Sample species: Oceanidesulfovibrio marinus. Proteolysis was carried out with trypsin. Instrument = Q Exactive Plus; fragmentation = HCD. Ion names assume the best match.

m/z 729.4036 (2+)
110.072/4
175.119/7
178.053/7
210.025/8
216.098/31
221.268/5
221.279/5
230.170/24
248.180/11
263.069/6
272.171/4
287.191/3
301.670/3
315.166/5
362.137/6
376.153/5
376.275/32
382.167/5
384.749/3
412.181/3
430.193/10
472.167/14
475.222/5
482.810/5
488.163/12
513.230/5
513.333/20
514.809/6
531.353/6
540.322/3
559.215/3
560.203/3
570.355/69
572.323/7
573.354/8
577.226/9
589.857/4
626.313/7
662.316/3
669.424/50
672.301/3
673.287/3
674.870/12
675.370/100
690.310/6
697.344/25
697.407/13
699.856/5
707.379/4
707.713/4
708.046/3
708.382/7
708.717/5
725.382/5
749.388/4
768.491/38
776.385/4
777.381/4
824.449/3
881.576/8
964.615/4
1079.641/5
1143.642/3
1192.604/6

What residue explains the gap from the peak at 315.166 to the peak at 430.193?
Gap of 115.027 observed, consistent with residue mass 115.027 for aspartate (D).

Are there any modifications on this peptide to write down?
Yes. Modification(s): oxidation on M5 and a TMT 6/10/11-plex tag on K11.

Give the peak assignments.
376.275 (y1+ +K(+229.16)) | 513.333 (y2+ +H) | 570.355 (y3+ +G) | 669.424 (y4+ +V) | 768.491 (y5+ +V) | 384.749 (y5++) | 881.576 (y6+ +I) | 514.809 (y7++ +M(+15.99)) | 1143.642 (y8+ +D) | 572.323 (y8++) | 216.098 (b2+ +TN) | 315.166 (b3+ +V) | 430.193 (b4+ +D) | 577.226 (b5+ +M(+15.99)) | 690.310 (b6+ +I) | 964.615 (y7-CH4SO+) | 482.810 (y7-CH4SO++) | 1079.641 (y8-CH4SO+) | 540.322 (y8-CH4SO++) | 412.181 (b4-H2O+) | 513.230 (b5-CH4SO+) | 559.215 (b5-H2O+) | 560.203 (b5-NH3+) | 626.313 (b6-CH4SO+) | 672.301 (b6-H2O+) | 673.287 (b6-NH3+) | 725.382 (b7-CH4SO+) | 824.449 (b8-CH4SO+) | 662.316 (a6+) | 697.407 (precursor-CH4SO++) | 263.069 (internal DM(+15.99)) | 362.137 (internal VDM(+15.99)) | 376.153 (internal DM(+15.99)I) | 475.222 (internal VDM(+15.99)I) | 110.072 (imm(H)) | 230.170 (tag ion)

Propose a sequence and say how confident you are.
TNVDM(+15.99)IVVGHK(+229.16)
Confidence in the match: confident
Other candidates: none

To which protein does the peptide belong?
Universal stress protein (DQK91_02470, A0A6P1ZNJ7), residues 100 to 110.

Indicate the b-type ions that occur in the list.
b2, b3, b4, b5 and b6.